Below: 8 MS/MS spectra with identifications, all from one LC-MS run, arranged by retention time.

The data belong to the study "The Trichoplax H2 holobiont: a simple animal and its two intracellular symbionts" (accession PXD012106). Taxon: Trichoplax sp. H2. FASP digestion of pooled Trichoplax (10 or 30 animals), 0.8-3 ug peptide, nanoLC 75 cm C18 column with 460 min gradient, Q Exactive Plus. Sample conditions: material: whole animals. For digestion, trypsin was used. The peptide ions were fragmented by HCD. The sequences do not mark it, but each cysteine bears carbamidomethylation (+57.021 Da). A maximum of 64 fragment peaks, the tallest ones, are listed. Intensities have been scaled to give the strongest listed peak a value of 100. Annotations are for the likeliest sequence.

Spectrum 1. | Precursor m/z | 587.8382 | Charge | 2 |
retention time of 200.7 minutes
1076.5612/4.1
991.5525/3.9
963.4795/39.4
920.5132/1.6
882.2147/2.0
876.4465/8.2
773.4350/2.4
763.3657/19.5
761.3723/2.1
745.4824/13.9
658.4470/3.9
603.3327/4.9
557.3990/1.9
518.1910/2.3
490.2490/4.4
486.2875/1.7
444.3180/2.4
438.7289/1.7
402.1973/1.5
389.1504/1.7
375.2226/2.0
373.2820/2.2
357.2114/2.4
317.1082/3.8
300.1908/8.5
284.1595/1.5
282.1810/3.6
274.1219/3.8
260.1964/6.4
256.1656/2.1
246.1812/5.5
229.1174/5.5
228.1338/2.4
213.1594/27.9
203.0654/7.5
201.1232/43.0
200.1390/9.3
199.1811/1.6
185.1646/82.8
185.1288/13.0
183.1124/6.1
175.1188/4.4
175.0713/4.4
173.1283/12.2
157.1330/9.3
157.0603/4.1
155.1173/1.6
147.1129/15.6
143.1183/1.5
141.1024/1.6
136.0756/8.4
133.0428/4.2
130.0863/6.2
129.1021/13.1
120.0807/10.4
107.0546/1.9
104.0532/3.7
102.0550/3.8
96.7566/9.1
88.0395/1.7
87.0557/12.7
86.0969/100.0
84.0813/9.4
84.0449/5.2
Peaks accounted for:
m/z 147.11: y1 +K
m/z 260.20: y2 +L
m/z 373.28: y3 +I
m/z 444.32: y4 +A
m/z 557.40: y5 +I
m/z 658.45: y6 +T
m/z 745.48: y7 +S
m/z 203.07: b2 +SD
m/z 317.11: b3 +N
m/z 129.10: y1-H2O
m/z 130.09: y1-NH3
m/z 175.07: a2
m/z 84.08: Imm-K-NH3
m/z 86.10: Imm-L/I
m/z 87.06: Imm-N
m/z 88.04: Imm-D
Top candidate: SDNLSTIAILK (confident, 99%)
Calculated mass: 1173.6605 Da; Bond coverage: 9 of 10; From protein: Bardet-Biedl syndrome 7 protein homolog (TRIADDRAFT_25051, B3RXC9); Position in protein: 561-571; Neutral mass: 1173.662 Da
Another precursor seems to contribute: VLSLCLDEVK (2+), giving b2 213.16, y2 246.18, b3 300.19, y3 375.22, y4 490.25, y5 603.33, y6 763.37, y7 876.45, y8 963.48, y9 1076.56

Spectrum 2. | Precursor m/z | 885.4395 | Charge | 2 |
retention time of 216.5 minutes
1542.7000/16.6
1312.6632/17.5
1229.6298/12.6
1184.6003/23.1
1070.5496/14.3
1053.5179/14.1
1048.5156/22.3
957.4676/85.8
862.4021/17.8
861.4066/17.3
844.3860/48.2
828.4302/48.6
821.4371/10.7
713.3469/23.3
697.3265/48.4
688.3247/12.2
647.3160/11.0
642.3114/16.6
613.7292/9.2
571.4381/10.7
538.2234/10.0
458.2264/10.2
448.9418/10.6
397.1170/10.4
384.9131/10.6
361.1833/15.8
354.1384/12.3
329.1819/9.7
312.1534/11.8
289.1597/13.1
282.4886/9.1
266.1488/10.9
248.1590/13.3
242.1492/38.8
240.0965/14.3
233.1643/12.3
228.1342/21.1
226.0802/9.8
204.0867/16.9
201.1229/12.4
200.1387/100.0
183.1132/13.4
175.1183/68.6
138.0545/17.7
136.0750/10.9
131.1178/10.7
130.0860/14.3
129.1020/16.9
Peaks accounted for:
m/z 642.31: y6
m/z 713.35: y7 +A
m/z 844.39: y8 +M
m/z 957.47: y9 +L
m/z 1070.55: y10 +I
m/z 1184.60: y11 +N
m/z 1312.66: y12 +Q
m/z 458.23: b4
m/z 129.10: y1-H2O
m/z 130.09: y1-NH3
m/z 200.14: y2-H2O
m/z 201.12: y2-NH3
m/z 1053.52: y10-NH3
m/z 312.15: b3-H2O
m/z 329.18: int(SLQ)
m/z 136.08: Imm-Y
Top candidate: ESLQQNILMASSSYAK (probable, 90%)
Calculated mass: 1768.8665 Da; Bond coverage: 7 of 15; From protein: SCP domain-containing protein (TRIADDRAFT_17540, B3SDH8); Position in protein: 51-66; Neutral mass: 1768.864 Da

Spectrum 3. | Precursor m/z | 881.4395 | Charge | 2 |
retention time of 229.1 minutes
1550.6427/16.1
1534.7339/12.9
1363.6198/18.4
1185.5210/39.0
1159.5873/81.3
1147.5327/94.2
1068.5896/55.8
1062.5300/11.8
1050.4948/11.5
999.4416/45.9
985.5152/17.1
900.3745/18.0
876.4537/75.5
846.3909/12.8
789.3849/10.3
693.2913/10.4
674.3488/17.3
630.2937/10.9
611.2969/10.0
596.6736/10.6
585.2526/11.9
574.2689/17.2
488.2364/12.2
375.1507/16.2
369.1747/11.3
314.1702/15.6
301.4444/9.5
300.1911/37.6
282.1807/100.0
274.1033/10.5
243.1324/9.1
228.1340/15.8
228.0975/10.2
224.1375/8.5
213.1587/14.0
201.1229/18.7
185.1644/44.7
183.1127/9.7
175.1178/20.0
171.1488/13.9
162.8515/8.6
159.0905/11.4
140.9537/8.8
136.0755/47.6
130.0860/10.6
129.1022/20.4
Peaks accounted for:
m/z 674.35: y6
m/z 789.38: y7 +D
m/z 846.39: y8 +G
m/z 1050.49: y10 +GF
m/z 1147.53: y11 +P
m/z 574.27: y11++
m/z 1363.62: y13 +DT
m/z 201.12: b2 +LS
m/z 300.19: b3 +V
m/z 129.10: y1-H2O
m/z 130.09: y1-NH3
m/z 488.24: y9-H2O++
m/z 183.11: b2-H2O
m/z 282.18: b3-H2O
m/z 314.17: int(VVD)
Top candidate: LSVVDTPGFGDALNNDK (confident, 99%)
Calculated mass: 1760.8581 Da; Bond coverage: 8 of 16; From protein: Septin (TRIADDRAFT_50746, B3S5G8); Position in protein: 98-114; Neutral mass: 1760.864 Da

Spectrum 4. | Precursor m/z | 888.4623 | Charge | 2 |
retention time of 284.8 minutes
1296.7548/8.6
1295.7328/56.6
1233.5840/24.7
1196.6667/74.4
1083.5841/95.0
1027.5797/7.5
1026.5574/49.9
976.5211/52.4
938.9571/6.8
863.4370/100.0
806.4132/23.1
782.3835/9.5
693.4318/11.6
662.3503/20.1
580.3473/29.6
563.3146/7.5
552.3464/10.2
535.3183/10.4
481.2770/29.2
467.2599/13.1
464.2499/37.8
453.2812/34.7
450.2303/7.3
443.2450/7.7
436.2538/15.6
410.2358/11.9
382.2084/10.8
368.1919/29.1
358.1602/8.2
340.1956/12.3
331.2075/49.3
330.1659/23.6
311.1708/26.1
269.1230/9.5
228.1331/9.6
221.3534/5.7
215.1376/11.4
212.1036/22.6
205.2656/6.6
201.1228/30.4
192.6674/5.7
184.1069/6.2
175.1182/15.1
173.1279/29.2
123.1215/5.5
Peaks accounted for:
m/z 175.12: y1 +R
m/z 662.35: y5
m/z 806.41: y7 +GS
m/z 863.44: y8 +G
m/z 976.52: y9 +L
m/z 201.12: b2 +TV
m/z 330.17: b3 +E
m/z 443.25: b4 +L
m/z 782.38: b7-H2O
m/z 173.13: a2
m/z 228.13: int(LGG)
m/z 358.16: int(ELD)
Top candidate: TVELDELLGGSPVQYR (confident, 99%)
Calculated mass: 1774.9101 Da; Bond coverage: 8 of 15; Neutral mass: 1774.910 Da
Another precursor seems to contribute: IGPNVVIGPDVVIGDGVR (2+), giving y3 331.21, b4 382.21, b5 481.28, b6 580.35, b7 693.43, y10 1026.56, y12 1196.67, y13 1295.73

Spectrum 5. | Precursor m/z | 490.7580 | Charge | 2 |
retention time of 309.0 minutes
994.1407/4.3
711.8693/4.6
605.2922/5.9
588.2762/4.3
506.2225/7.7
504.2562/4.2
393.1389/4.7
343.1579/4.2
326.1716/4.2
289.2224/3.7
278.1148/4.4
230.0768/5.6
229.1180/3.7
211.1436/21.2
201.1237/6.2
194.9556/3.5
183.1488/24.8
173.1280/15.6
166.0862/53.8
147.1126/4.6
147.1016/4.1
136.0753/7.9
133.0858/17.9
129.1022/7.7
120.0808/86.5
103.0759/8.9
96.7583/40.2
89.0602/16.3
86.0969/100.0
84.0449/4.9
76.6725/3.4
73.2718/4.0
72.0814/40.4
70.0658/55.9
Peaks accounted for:
m/z 166.09: y1 +F
m/z 229.12: b2 +ID
m/z 343.16: b3 +N
m/z 506.22: b4 +Y
m/z 605.29: b5 +V
m/z 201.12: a2
m/z 183.15: int(PI-CO)
m/z 211.14: int(PI)
m/z 230.08: int(DN)
m/z 278.11: int(NY)
m/z 393.14: int(DNY)
m/z 70.07: Imm-P
m/z 72.08: Imm-V
m/z 86.10: Imm-L/I
m/z 120.08: Imm-F
m/z 136.08: Imm-Y
Top candidate: IDNYVPIF (probable, 95%)
Calculated mass: 979.5015 Da; Bond coverage: 5 of 7; From protein: V-type proton ATPase subunit (TRIADDRAFT_37067, B3RJ29); Position in protein: 343-350; Neutral mass: 979.501 Da

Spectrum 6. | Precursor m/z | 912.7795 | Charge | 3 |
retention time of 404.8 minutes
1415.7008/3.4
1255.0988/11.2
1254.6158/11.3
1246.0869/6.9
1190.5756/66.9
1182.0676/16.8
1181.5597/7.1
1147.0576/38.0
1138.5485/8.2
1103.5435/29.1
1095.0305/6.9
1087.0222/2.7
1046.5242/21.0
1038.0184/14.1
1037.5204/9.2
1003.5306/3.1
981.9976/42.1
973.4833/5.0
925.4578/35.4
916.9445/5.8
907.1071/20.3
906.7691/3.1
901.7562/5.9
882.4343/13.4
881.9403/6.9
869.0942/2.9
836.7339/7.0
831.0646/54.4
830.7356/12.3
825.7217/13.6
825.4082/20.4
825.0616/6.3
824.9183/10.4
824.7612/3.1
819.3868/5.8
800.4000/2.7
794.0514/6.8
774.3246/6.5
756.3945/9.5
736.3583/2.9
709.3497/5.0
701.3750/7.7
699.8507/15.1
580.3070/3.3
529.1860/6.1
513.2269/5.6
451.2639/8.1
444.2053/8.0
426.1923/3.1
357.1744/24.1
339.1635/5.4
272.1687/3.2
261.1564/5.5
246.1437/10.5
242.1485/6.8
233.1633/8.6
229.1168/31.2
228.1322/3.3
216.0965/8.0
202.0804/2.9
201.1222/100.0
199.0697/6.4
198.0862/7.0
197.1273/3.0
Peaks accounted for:
m/z 451.26: y3 +LYR
m/z 580.31: y4 +E
m/z 709.35: y5 +E
m/z 699.85: y11++
m/z 756.39: y12++ +L
m/z 824.92: y13++ +H
m/z 881.94: y14++ +N
m/z 925.46: y15++ +S
m/z 982.00: y16++ +L
m/z 1046.52: y17++ +E
m/z 1103.54: y18++ +N
m/z 1147.06: y19++ +S
m/z 1190.58: y20++ +S
m/z 794.05: y20+++
m/z 1254.62: y21++ +Q
m/z 836.73: y21+++
m/z 229.12: b2 +DL
m/z 357.17: b3 +Q
m/z 444.21: b4 +S
m/z 774.32: b7 +SNE
m/z 916.94: y15-NH3++
m/z 973.48: y16-NH3++
m/z 1037.52: y17-H2O++
m/z 1038.02: y17-NH3++
m/z 1095.03: y18-NH3++
m/z 1138.55: y19-NH3++
m/z 1181.56: y20-H2O++
m/z 1182.07: y20-NH3++
m/z 1246.09: y21-NH3++
m/z 339.16: b3-H2O
m/z 426.19: b4-H2O
m/z 513.23: b5-H2O
m/z 201.12: a2
m/z 906.77: parent-H2O+++
m/z 907.11: parent-NH3+++
m/z 198.09: int(QS-H2O)
m/z 202.08: int(SN)
m/z 216.10: int(QS)
m/z 233.16: int(LF-CO)
m/z 242.15: int(LQ)
m/z 261.16: int(LF)
m/z 882.43: y14++ iso1
Top candidate: DLQSSNELSNHLSGLFREEELYR (confident, 99%)
Calculated mass: 2735.3151 Da; Bond coverage: 14 of 22; From protein: Glucose-6-phosphate 1-dehydrogenase (TRIADDRAFT_24087, B3RUQ3); Position in protein: 138-160; Neutral mass: 2735.317 Da

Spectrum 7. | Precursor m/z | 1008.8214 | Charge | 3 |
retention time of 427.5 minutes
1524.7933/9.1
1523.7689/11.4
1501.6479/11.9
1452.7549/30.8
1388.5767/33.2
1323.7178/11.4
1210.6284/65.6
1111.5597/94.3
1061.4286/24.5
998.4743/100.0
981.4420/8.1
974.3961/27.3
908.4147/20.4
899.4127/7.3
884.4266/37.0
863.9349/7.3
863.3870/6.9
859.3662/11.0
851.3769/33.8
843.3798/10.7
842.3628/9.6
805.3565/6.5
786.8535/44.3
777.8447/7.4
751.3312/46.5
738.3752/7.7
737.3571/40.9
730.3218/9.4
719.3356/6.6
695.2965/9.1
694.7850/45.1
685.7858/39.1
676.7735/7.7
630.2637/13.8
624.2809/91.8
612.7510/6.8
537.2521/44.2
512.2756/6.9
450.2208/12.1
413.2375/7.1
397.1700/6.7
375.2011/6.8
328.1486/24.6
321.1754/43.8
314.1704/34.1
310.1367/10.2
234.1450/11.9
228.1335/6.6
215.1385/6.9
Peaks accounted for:
m/z 234.15: y2 +SK
m/z 321.18: y3 +S
m/z 450.22: y4 +E
m/z 537.25: y5 +S
m/z 624.28: y6 +S
m/z 737.36: y7 +L
m/z 884.43: y8 +F
m/z 998.47: y9 +N
m/z 1111.56: y10 +I
m/z 1210.63: y11 +V
m/z 1323.72: y12 +L
m/z 1452.75: y13 +E
m/z 1523.77: y14 +A
m/z 730.32: b6
m/z 859.37: b7 +E
m/z 974.40: b8 +D
m/z 1061.43: b9 +S
m/z 630.26: b11++ +PT
m/z 1388.58: b12 +E
m/z 694.79: b12++
m/z 1501.65: b13 +I
m/z 751.33: b13++
m/z 786.85: b14++ +A
m/z 851.38: b15++ +E
m/z 981.44: y9-NH3
m/z 842.36: b7-NH3
m/z 685.79: b12-H2O++
m/z 777.84: b14-H2O++
m/z 899.41: b16-NH3++
m/z 228.13: int(IN)
m/z 310.14: int(PTE-H2O)
m/z 314.17: int(EIA)
m/z 328.15: int(PTE)
m/z 375.20: int(INF)
m/z 413.24: int(AELV)
Top candidate: GLHFM[Oxidation]QEDSPTEIAELVINFLSSESSK (confident, 99%)
Calculated mass: 3023.4434 Da; Bond coverage: 19 of 26; From protein: AB hydrolase-1 domain-containing protein (TRIADDRAFT_64295, B3S950); Position in protein: 280-306; Neutral mass: 3023.442 Da

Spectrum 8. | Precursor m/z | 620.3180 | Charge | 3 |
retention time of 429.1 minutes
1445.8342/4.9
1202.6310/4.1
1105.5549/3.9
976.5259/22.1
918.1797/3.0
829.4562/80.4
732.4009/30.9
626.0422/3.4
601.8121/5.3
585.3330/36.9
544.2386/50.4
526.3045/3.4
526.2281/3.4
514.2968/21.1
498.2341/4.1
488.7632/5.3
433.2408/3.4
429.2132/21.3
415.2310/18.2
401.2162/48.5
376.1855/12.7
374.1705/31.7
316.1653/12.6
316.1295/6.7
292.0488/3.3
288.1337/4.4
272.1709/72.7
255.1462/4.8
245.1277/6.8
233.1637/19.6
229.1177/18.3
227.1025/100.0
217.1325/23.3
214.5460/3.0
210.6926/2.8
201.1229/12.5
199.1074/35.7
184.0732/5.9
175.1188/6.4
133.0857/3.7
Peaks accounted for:
m/z 175.12: y1 +R
m/z 272.17: y2 +P
m/z 401.22: y3 +E
m/z 514.30: y4 +L
m/z 585.33: y5 +A
m/z 732.40: y6 +F
m/z 829.46: y7 +P
m/z 415.23: y7++
m/z 976.53: y8 +F
m/z 488.76: y8++
m/z 1105.55: y9 +E
m/z 1202.63: y10 +P
m/z 601.81: y10++
m/z 316.13: b3 +[Gln->pyro-Glu]-QGF
m/z 429.21: b4 +I
m/z 544.24: b5 +D
m/z 255.15: y2-NH3
m/z 526.23: b5-H2O
m/z 288.13: a3
m/z 199.11: int(PE-CO)
m/z 201.12: int(ID-CO)
m/z 217.13: int(FP-CO)
m/z 227.10: int(PE)
m/z 229.12: int(ID)
m/z 245.13: int(FP)
m/z 316.17: int(PFA)
m/z 374.17: int(PEF)
m/z 376.19: int(FID)
Top candidate: [Gln->pyro-Glu]-QGFIDLPEFPFALEPR (confident, 99%)
Calculated mass: 1857.9301 Da; Bond coverage: 13 of 15; From protein: Hcy-binding domain-containing protein (TRIADDRAFT_63716, B3RR62); Position in protein: 299-314; Neutral mass: 1857.932 Da